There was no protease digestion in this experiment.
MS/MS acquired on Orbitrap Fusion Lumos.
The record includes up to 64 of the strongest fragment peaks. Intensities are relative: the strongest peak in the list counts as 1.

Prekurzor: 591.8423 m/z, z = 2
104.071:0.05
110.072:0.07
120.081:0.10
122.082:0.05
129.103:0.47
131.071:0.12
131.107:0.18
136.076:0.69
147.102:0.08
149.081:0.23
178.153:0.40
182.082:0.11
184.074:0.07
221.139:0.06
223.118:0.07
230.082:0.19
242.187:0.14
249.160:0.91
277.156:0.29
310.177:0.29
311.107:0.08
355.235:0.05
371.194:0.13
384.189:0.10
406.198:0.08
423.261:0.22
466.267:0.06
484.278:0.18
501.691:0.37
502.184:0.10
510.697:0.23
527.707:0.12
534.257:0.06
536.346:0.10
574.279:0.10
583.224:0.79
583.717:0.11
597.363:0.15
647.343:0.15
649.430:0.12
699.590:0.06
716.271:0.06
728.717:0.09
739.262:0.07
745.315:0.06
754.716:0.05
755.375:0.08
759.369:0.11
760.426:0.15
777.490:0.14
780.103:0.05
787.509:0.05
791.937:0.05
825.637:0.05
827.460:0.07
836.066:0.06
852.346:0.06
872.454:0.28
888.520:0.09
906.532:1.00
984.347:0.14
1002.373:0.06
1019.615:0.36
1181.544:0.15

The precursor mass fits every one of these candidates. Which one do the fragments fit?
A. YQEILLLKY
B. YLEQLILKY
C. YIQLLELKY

Choice B (YLEQLILKY). b and y ion matches: 9 for A, 13 for B and 7 for C.

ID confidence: 99%
Matched peaks: y1 (182.082); y2 (310.177); y3 (423.261); y4 (536.346); y5 (649.430); y6 (777.490); y7 (906.532); y8 (1019.615); b2 (277.156); b3 (406.198); b4 (534.257); b5 (647.343); b6 (760.426); y7-18 (888.520); a2 (249.160); int LK (242.187); int QLI (355.235); int LEQ (371.194); int LEQL (484.278); imm Y (136.076)